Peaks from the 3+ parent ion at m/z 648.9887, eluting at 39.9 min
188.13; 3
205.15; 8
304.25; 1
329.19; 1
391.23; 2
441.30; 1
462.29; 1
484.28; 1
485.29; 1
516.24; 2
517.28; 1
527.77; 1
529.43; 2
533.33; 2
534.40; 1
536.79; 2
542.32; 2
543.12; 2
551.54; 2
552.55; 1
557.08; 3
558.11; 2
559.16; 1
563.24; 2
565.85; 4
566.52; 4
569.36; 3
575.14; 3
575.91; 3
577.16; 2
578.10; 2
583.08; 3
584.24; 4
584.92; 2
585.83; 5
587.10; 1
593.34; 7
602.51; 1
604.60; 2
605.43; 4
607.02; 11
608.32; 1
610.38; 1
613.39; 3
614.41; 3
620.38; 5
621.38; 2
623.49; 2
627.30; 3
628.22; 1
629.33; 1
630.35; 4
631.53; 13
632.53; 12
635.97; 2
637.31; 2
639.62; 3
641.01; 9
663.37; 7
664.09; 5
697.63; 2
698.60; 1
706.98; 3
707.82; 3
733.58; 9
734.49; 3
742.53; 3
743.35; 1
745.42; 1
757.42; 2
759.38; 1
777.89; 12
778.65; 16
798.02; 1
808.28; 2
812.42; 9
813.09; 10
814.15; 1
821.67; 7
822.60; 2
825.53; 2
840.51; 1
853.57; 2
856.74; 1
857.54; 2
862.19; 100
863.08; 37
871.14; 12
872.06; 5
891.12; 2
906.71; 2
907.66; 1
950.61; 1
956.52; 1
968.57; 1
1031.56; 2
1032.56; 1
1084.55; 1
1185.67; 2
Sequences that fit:
1) AQQLQQQMQQISAASVW (fairly high, 90%)
PTMs: none
Formula: C83H133N25O27S
Calculated mass: 1943.9523 Da
Backbone bonds with an ion: 8 of 16
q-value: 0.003
From protein: CUGBP Elav-like family member 1 (CELF1, Q92879)
Position in protein: 198-214
Cleavage: one end was not made by the enzyme
Stretches of unproven order: A1-Q5, Q6-Q10
Peak labels:
ion	m/z
y1	205.15
b5	569.36
b10(2+)	607.02
y6	620.38
y6+i	621.38
b11(2+)	663.37
b12(2+)	706.98
y7 or b13-18(2+)	733.58
b13(2+)	742.53
b14(2+)	777.89
b15-18(2+)	812.42
b15(2+)	821.67
b16-18(2+)	862.19
b16(2+)	871.14

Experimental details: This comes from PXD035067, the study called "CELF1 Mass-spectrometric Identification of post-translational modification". Species: Homo sapiens. Proteins were proteolysed with chymotrypsin. Acquisition details: instrument Orbitrap Fusion Lumos, fragmentation CID. Fragment tolerance: 0.5 m/z.